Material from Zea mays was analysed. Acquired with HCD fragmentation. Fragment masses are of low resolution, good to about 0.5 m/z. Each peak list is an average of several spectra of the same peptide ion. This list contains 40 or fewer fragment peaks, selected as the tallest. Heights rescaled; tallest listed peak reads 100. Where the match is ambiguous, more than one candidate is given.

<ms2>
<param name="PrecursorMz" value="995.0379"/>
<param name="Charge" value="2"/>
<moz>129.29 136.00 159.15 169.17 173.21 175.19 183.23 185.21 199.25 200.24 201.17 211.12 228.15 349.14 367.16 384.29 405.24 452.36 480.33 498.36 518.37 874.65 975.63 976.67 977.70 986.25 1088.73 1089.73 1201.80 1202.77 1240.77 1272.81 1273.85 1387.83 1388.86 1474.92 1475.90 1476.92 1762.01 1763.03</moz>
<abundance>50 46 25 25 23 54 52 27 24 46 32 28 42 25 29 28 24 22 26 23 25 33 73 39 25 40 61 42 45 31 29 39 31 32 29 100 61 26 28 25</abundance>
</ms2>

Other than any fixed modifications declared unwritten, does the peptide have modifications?
Nope.

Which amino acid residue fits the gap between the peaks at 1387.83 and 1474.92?
Peak-to-peak difference 87.09; matches serine (S), residue mass 87.03.

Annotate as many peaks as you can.
175.19 y1
405.24 y3
518.37 y4
874.65 y7
975.63 y8
1088.73 y9
1201.80 y10
1272.81 y11
1387.83 y12
1474.92 y13
1762.01 y16
228.15 b2
211.12 b2-17
384.29 b4-18
498.36 b5-17
200.24 a2
986.25 parent-18^2+
976.67 y8 13C
1089.73 y9 13C
1202.77 y10 13C
1273.85 y11 13C
1388.86 y12 13C
1475.90 y13 13C
1763.03 y16 13C

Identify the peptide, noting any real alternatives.
QVSSISDALLTNEILVMR
P(correct): 99%
Other candidates: none in contention

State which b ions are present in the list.
b2.

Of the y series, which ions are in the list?
y1, y3, y4, y7, y8, y9, y10, y11, y12, y13 and y16.

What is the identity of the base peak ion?
mz=1474.92; ion=y13; description=the last 13 residues (SDALLTNEILVMR), charge 1+